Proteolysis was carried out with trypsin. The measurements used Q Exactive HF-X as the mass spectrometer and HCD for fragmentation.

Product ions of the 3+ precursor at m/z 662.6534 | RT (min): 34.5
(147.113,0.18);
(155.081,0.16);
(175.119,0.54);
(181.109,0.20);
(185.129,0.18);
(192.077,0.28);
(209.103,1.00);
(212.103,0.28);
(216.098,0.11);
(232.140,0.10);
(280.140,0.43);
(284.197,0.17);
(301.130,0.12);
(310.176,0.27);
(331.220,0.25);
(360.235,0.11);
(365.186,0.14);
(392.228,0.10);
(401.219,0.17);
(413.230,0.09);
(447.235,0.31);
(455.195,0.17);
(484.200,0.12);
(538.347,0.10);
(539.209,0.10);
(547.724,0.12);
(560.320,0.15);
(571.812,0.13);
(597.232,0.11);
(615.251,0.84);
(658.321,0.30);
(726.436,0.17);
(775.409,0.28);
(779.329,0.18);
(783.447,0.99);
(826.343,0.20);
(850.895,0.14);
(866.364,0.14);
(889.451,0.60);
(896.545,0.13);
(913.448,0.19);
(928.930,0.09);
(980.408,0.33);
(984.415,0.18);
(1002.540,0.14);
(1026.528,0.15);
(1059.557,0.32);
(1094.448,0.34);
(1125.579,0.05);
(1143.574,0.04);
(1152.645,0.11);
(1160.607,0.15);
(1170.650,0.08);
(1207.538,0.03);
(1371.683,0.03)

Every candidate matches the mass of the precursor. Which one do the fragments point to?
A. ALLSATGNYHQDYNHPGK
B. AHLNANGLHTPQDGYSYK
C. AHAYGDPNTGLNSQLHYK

C: AHAYGDPNTGLNSQLHYK.

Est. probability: 0.99
Marked peaks:
- 147.113: y1
- 181.109: a2
- 209.103: b2
- 212.103: internal-PN
- 216.098: internal-NT
- 280.140: b3
- 301.130: internal-HY
- 310.176: y2
- 447.235: y3
- 455.195: b9-18^2
- 484.200: b10-17^2
- 560.320: y4
- 615.251: b6
- 775.409: y6
- 826.343: b8
- 889.451: y7
- 984.415: b10
- 1002.540: y8
- 1059.557: y9
- 1143.574: y10-17
- 1160.607: y10